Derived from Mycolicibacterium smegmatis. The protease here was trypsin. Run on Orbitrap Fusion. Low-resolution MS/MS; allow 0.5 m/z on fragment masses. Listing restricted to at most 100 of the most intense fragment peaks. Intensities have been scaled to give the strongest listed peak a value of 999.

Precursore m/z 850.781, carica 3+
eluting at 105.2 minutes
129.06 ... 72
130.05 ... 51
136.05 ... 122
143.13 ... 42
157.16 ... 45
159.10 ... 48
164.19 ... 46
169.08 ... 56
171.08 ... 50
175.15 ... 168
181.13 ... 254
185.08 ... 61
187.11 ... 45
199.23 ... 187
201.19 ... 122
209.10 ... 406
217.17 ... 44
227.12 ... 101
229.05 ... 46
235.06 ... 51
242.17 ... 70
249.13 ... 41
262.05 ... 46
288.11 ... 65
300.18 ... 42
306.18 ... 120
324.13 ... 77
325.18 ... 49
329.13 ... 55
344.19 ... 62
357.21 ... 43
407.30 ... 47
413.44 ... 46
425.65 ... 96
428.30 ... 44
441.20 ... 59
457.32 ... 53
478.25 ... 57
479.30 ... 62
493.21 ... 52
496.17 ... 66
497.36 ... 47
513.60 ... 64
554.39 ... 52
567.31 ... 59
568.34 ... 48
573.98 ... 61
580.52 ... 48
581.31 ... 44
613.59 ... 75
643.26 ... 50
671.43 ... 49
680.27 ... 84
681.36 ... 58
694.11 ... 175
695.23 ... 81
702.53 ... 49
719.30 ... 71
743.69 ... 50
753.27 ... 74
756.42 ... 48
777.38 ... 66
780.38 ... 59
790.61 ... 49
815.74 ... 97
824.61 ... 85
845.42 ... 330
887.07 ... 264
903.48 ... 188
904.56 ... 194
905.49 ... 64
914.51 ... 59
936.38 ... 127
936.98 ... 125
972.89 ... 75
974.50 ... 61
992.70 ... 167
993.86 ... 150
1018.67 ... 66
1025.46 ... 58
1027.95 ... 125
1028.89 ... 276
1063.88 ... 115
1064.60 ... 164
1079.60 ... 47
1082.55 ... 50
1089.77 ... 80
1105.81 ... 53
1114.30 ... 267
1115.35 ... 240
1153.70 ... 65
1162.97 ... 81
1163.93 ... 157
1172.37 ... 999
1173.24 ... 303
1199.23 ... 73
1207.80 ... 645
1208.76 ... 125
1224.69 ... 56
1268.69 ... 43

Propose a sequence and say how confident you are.
HADTAALVAAAGDRLVDAISSAIGER (prob. 99%)

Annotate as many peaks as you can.
175.15 -> y1, 719.30 -> y7, 903.48 -> y9, 1018.67 -> y10, 694.11 -> y13(2+), 936.38 -> y19(2+), 1027.95 -> y21(2+), 1063.88 -> y22(2+), 1114.30 -> y23(2+), 209.10 -> b2, 324.13 -> b3, 496.17 -> b5, 567.31 -> b6, 680.27 -> b7, 425.65 -> b9(2+), 824.61 -> b17(2+), 157.16 -> y1-18, 344.19 -> y3-17, 306.18 -> b3-18, 478.25 -> b5-18, 974.50 -> b11-18, 181.13 -> a2 or y3(2+), 815.74 -> y16(2+) or b17-18(2+), 992.70 -> y20(2+) or b11

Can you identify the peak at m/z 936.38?
The ion at m/z 936.38 is y19(2+), corresponding to the last 19 residues (VAAAGDRLVDAISSAIGER), charge 2+.

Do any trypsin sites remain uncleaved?
Cleavage was missed after R14, for a total of 1.

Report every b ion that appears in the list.
b2, b3, b5, b6, b7, b9 and b17.